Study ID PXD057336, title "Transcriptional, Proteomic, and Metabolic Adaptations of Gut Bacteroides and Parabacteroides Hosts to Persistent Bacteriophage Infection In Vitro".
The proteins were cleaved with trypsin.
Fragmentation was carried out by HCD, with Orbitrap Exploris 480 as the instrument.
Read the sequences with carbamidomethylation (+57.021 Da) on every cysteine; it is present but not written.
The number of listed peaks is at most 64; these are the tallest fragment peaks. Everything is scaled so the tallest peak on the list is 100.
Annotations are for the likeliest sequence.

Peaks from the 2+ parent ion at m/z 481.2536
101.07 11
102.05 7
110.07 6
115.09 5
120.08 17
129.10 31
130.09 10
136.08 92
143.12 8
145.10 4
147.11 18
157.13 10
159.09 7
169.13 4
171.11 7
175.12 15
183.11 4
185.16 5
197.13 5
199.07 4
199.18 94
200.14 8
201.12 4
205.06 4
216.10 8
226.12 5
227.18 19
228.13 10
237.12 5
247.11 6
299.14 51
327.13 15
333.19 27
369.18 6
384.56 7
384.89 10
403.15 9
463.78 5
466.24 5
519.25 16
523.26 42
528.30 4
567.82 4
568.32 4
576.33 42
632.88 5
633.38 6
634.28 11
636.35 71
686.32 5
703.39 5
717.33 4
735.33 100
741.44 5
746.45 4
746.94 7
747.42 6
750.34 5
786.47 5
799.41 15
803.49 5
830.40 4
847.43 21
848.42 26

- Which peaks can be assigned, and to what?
  y1 +K 147.11, y2 +W 333.19, y4 +GE 519.25, y5 +D 634.28, y6 +T 735.33, b2 +LI 227.18, y1-H2O 129.10, y1-NH3 130.09, y7-H2O 830.40, a2 199.18, internal TDGE 403.15, Imm-E 102.05, Imm-W 159.09

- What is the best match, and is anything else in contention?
  LITDGEWK
ID confidence: confident, 99%

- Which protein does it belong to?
  Aspartokinase (DWX27_07675, A0A412PB61, Bacteroides intestinalis), residues 23 to 30.

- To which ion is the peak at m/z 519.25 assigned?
  The ion y4 accounts for m/z 519.25: the last 4 residues (GEWK), charge 1+.

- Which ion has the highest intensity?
  The peak at m/z 735.33 is the ion y6, which here means the last 6 residues (TDGEWK), charge 1+.

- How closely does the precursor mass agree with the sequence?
  Since the calculated m/z is 481.2531, the error works out to +1.0 ppm.